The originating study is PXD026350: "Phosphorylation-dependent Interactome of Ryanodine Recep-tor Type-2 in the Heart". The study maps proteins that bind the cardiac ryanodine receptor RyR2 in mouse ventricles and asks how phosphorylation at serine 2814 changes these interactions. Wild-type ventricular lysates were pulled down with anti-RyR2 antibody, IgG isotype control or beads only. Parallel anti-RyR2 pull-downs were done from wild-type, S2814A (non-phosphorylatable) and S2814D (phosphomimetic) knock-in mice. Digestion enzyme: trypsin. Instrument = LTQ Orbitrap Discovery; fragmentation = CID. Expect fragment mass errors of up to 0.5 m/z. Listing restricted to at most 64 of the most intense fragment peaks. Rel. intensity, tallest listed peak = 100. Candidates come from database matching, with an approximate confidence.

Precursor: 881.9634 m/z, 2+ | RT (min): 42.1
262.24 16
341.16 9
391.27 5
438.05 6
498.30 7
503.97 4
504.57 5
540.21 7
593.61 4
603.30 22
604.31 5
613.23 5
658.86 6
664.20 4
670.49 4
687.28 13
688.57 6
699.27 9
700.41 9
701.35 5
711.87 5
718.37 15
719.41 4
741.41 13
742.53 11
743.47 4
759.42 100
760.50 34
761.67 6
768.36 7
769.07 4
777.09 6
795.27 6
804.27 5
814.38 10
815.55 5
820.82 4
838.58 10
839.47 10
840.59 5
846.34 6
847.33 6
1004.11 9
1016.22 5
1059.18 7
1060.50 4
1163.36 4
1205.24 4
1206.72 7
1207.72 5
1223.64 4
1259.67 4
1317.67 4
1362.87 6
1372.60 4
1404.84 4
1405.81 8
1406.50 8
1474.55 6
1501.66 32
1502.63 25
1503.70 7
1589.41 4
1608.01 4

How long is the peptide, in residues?
The peptide has 15 residues.

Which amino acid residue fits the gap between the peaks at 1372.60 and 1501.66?
Gap of 129.06 observed, consistent with residue mass 129.04 for glutamate (E).

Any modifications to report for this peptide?
Yes. Mods: carbamidomethylation on the N-terminus.

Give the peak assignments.
  262.24 y(2) +SR
  759.42 y(6)
  1223.64 y(10)
  711.87 y(12)^2 +AQ
  768.36 y(13)^2 +I
  341.16 b(3) +[Carbamidomethyl]-VAI
  540.21 b(5) +AQ
  687.28 b(6) +F
  1259.67 b(11)
  1372.60 b(12) +L
  1501.66 b(13) +E
  741.41 y(6)-18
  603.30 y(10)-18^2
  760.50 y(6) isotope
  1502.63 b(13) isotope

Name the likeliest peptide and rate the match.
[Carbamidomethyl]-VAIAQFSDDVRLESR
Estimated probability: 0.90
Alternative assignments: none

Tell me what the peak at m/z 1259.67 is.
At m/z 1259.67: b(11), corresponding to the first 11 residues (VAIAQFSDDVR), charge 1+.

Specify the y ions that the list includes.
y2, y6, y10, y12 and y13.

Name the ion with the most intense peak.
The peak at m/z 759.42 comes from y(6), that is, the last 6 residues (VRLESR), charge 1+.